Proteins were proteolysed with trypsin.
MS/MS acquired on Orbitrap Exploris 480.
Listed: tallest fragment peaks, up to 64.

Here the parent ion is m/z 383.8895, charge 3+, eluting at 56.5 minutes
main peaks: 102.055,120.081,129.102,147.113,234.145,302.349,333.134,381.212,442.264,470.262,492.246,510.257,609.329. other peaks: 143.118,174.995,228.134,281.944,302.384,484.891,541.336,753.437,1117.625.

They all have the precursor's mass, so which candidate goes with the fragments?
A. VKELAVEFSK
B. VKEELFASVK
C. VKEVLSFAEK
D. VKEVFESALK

VKELAVEFSK, labeled A. Counting the matched b and y ions gives 6 for A, 1 for B, 1 for C and 1 for D.

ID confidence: near certain, 99%
Interpreted peaks: 147.113 is y1 +K | 234.145 is y2 +S | 381.212 is y3 +F | 510.257 is y4 +E | 609.329 is y5 +V | 541.336 is b5 | 129.102 is y1-H2O | 492.246 is y4-H2O | 442.264 is internal KELA | 102.055 is imm. E | 120.081 is imm. F